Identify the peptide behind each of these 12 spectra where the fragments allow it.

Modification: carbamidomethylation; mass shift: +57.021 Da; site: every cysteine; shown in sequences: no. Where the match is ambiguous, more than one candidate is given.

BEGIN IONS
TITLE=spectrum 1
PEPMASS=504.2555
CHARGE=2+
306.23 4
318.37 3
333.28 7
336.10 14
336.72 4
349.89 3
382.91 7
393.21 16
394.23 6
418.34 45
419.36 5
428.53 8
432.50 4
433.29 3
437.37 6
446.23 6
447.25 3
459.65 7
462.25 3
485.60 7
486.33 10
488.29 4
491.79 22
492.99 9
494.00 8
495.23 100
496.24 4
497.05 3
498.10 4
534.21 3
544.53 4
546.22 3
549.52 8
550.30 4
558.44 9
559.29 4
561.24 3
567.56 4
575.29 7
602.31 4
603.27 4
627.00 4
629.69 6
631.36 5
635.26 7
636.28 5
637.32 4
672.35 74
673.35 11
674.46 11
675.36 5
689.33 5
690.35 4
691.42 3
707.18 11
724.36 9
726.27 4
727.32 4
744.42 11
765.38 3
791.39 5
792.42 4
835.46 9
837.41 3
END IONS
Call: GDYPLESVK
Conf.: near certain
Other contenders: none close
Explained peaks: y3 333.28, y4 462.25, y5 575.29, y6 672.35, y7 835.46, y7²⁺ 418.34, b3 336.10, b5 546.22, p-H2O²⁺ 495.23, y6 iso1 673.35

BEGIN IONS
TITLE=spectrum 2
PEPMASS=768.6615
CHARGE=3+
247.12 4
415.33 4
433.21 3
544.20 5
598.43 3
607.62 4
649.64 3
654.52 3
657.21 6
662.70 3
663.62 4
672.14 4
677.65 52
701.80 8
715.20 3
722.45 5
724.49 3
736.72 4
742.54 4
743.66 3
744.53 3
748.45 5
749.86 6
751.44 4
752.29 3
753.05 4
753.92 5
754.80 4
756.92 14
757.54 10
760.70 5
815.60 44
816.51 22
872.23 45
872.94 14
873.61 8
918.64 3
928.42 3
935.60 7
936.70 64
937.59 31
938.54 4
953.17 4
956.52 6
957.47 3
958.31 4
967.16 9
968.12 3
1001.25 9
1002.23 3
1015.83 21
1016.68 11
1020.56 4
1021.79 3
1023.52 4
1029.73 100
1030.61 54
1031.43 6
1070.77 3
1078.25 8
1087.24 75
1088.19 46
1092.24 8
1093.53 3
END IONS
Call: MDGEELSAEEEKSFWEEMK
Conf.: near certain
Other contenders: none close
Explained peaks: y5 722.45, y7 956.52, y13²⁺ 815.60, y14²⁺ 872.23, y15²⁺ 936.70, y16²⁺ 1001.25, y17²⁺ 1029.73, y18²⁺ 1087.24, b2 247.12, b4 433.21, b6-H2O 657.21, y7 iso1 957.47

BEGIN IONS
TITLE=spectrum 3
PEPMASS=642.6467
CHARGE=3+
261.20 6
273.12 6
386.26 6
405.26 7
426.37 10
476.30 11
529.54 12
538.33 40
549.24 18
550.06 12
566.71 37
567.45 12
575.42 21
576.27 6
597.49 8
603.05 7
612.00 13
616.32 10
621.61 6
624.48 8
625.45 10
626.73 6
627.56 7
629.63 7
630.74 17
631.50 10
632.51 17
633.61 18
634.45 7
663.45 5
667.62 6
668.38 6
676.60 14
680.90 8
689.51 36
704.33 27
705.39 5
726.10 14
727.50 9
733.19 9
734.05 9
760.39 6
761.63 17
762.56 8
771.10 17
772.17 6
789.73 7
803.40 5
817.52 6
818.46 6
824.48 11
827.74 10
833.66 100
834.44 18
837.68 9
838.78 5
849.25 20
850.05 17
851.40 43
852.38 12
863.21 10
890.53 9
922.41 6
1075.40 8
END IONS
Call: SNALYNLNNAFEVAEEK
Conf.: near certain
Other contenders: none close
Explained peaks: y3 405.26, y4 476.30, y5 575.42, y6 704.33, y7 851.40, y7²⁺ 426.37, y8 922.41, y11²⁺ 632.51, y12²⁺ 689.51, y13²⁺ 771.10, y14²⁺ 827.74, y15²⁺ 863.21, b3 273.12, b4 386.26, b5 549.24, b10 1075.40, b10²⁺ 538.33, b11²⁺ 612.00, b12²⁺ 676.60, b13²⁺ 726.10, b14²⁺ 761.63, y10-H2O²⁺ 566.71, b16²⁺ or b8 890.53, y5 iso1 576.27, y6 iso1 705.39, y7 iso1 852.38

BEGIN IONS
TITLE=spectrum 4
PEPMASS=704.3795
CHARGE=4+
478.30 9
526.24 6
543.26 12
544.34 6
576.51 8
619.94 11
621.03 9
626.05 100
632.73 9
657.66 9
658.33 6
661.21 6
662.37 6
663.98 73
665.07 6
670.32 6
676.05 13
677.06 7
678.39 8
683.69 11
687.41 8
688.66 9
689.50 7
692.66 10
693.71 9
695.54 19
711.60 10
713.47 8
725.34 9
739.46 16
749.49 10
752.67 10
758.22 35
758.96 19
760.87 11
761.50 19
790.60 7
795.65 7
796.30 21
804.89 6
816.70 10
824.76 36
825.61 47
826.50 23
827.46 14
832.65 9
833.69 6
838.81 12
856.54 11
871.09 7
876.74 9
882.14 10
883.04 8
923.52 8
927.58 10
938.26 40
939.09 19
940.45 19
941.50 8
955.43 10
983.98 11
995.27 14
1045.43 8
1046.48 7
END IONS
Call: GIMQLGLLNPEQVASLHPNGPLTTWK
Conf.: near certain
Other contenders: none close
Explained peaks: y12²⁺ 676.05, y13²⁺ 711.60, y14²⁺ 760.87, y15²⁺ 824.76, y17²⁺ 938.26, y17³⁺ 626.05, y18²⁺ 995.27, y18³⁺ 663.98, y21³⁺ 758.22, b5 543.26, b7 713.47, b9 940.45, b5-NH3 526.24, b5 iso1 544.34, b9 iso1 941.50

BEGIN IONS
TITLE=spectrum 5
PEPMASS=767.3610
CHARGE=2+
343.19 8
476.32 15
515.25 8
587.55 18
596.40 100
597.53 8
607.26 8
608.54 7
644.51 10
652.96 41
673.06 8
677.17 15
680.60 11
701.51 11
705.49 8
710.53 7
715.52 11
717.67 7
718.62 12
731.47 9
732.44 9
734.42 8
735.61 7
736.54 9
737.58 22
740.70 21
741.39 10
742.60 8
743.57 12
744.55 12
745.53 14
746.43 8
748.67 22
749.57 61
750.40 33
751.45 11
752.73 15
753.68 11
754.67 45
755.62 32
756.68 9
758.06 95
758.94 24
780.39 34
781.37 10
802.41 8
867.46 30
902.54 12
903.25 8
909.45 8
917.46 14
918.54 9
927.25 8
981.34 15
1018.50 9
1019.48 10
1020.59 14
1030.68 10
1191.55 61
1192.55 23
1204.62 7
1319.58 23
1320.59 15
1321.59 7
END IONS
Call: DNLPLNSPDYETR
Conf.: very likely
Other contenders: none close
Explained peaks: y6 780.39, y7 867.46, y8 981.34, y10 1191.55, y10²⁺ 596.40, y11²⁺ 652.96, b3 343.19, b7 754.67, b7-H2O 736.54, p-H2O²⁺ 758.06, y6 iso1 781.37, y10 iso1 1192.55

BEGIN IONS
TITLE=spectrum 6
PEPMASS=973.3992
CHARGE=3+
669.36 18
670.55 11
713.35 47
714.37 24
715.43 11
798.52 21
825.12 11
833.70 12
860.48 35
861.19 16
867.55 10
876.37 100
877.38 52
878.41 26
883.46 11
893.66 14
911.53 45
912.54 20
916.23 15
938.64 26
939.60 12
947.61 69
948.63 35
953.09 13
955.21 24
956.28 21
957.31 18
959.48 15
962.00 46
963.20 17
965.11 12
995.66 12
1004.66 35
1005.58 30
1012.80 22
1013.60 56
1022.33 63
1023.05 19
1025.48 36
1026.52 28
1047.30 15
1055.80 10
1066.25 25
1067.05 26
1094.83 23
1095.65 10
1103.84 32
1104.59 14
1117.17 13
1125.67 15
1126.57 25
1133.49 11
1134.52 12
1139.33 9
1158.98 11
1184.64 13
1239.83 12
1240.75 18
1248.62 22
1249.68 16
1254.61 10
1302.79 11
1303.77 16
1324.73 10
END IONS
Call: HDATMIEINPMSESNDGTVYCMDCK
Conf.: very likely
Other contenders: none close
Explained peaks: y5 713.35, y6 876.37, y9 1133.49, y10 1248.62, y16²⁺ 947.61, y17²⁺ 1004.66, y19²⁺ 1125.67, b6 669.36, b7 798.52, b8 911.53, b9 1025.48, b16²⁺ 893.66, b19²⁺ 1022.33, b20²⁺ 1103.84, y5 iso1 714.37, y6 iso1 877.38, b8 iso1 912.54, b9 iso1 1026.52, y10 iso1 1249.68

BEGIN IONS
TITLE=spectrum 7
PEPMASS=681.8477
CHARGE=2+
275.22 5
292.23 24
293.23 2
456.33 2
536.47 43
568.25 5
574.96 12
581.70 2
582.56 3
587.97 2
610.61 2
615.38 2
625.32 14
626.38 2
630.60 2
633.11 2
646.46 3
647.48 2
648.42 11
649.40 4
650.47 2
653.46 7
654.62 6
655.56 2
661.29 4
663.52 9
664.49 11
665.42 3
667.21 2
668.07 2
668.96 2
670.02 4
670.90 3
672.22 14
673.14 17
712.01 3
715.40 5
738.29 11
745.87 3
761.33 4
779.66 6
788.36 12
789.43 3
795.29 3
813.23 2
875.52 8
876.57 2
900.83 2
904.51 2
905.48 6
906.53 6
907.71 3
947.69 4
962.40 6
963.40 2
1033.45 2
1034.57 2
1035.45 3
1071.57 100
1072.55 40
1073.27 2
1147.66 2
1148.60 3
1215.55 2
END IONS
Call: YQPVNIPTSTDK
Conf.: very likely
Other contenders: none close
Explained peaks: y6 648.42, y8 875.52, y10 1071.57, y10²⁺ 536.47, b2 292.23, b6 715.40, b2-NH3 275.22, p-H2O²⁺ 673.14, y6 iso1 649.40, y8 iso1 876.57, y10 iso1 1072.55

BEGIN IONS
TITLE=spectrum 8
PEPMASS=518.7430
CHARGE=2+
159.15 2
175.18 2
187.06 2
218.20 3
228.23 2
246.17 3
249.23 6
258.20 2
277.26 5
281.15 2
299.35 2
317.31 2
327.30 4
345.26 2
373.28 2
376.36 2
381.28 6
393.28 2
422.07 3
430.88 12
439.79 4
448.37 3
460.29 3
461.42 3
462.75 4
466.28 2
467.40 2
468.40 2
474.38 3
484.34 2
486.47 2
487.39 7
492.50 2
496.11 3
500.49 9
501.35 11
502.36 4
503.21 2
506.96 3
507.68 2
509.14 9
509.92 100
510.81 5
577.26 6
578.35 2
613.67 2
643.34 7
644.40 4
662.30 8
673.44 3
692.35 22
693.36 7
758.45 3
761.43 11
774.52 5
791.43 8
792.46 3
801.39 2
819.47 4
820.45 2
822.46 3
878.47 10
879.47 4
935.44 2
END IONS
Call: TGSVDETEAK
Conf.: near certain
Other contenders: none close
Explained peaks: y4 448.37, y5 577.26, y6 692.35, y7 791.43, y8 878.47, y8²⁺ 439.79, y9 935.44, y9²⁺ 468.40, b2 159.15, b3 246.17, b4 345.26, b5 460.29, b8 819.47, y8-H2O²⁺ 430.88, b3-H2O 228.23, b4-H2O 327.30, b8-H2O 801.39, a7 662.30, p-H2O²⁺ 509.92, y5 iso1 578.35, y6 iso1 693.36, y7 iso1 792.46, b8 iso1 820.45, y8 iso1 879.47

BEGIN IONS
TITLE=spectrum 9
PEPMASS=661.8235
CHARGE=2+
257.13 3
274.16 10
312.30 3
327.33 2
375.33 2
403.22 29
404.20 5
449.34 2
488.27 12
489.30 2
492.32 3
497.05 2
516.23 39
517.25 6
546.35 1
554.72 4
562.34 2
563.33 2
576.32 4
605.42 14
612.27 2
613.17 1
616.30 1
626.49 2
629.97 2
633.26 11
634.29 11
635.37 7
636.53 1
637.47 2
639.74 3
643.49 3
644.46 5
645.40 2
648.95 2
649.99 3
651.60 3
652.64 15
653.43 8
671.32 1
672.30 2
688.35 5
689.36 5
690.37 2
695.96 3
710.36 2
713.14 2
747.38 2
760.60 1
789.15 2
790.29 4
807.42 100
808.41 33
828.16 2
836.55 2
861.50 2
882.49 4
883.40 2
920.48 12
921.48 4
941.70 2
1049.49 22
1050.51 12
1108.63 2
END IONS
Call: ICEIPFNSTNK
Conf.: near certain
Other contenders: none close
Explained peaks: y4 449.34, y7 807.42, y8 920.48, y9 1049.49, y10²⁺ 605.42, b2 274.16, b3 403.22, b4 516.23, y7-NH3 790.29, b2-NH3 257.13, a4 488.27, p-H2O²⁺ 652.64, b4 iso1 517.25, y7 iso1 808.41, y8 iso1 921.48, y9 iso1 1050.51

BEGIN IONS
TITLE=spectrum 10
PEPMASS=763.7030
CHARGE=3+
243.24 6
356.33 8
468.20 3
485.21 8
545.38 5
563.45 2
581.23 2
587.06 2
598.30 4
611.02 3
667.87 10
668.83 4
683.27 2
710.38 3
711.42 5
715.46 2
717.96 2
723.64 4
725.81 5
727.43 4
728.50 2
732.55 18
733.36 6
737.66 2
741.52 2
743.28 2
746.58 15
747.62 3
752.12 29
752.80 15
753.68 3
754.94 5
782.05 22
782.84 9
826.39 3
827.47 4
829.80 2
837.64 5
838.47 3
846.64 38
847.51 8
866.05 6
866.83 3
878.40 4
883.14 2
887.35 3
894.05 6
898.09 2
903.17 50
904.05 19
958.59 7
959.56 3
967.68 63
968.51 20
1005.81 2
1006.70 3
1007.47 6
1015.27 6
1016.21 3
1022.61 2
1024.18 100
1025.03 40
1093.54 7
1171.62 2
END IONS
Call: NQLELEVENMGAHLNAYTSR
Conf.: near certain
Other contenders: none close
Explained peaks: y6 711.42, y10²⁺ 545.38, y11²⁺ 611.02, y12²⁺ 667.87, y13²⁺ 732.55, y14²⁺ 782.05, y15²⁺ 846.64, y16²⁺ 903.17, y17²⁺ 967.68, y18²⁺ 1024.18, b2 243.24, b3 356.33, b4 485.21, b5 598.30, b6 727.43, b7 826.39, b6-NH3 710.38, b6 iso1 728.50

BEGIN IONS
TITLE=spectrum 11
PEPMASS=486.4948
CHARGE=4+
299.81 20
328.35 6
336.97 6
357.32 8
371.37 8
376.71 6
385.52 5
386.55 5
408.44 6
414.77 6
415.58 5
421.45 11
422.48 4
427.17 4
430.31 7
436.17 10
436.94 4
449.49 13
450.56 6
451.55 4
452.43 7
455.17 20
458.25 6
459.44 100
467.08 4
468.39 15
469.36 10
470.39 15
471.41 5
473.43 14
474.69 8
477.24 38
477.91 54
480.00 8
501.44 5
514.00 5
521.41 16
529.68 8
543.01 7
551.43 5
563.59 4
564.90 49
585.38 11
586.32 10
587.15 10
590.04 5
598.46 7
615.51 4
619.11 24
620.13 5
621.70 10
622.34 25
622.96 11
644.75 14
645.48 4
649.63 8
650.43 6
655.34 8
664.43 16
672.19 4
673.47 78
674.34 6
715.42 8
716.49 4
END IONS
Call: KLDLQGCSSITDEALHR
Conf.: near certain
Other contenders: none close
Explained peaks: y7²⁺ 421.45, y8²⁺ 477.91, y9²⁺ 521.41, y10²⁺ 564.90, y11²⁺ 644.75, y12²⁺ 673.47, y12³⁺ 449.49, b3 357.32, b4 470.39, b5 598.46, b5²⁺ 299.81, b6 655.34, b4 iso1 471.41

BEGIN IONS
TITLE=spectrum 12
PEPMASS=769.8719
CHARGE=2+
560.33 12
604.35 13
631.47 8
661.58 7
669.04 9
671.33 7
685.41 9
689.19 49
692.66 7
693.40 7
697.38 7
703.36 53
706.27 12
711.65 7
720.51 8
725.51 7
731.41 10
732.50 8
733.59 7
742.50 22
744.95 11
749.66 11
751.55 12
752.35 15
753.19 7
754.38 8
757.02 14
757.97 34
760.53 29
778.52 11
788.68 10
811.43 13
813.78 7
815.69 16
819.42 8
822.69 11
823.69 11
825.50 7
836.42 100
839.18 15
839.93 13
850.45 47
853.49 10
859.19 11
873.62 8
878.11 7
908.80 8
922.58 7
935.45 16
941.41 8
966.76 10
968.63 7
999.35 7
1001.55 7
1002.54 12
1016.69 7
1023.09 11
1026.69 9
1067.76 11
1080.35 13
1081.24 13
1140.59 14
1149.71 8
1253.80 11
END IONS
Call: EVFDIVFPTGEAQS
Conf.: toss-up
Other contenders: none close
Explained peaks: y7 689.19, y8 836.42, y9 935.45, b5 604.35, b6 703.36, b7 850.45, y7-H2O 671.33, y8-NH3 819.42, b6-H2O 685.41

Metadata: Organism(s): Magallana gigas. Digestion enzyme: trypsin. Fragments were measured at unit resolution, so match them within 0.5 m/z.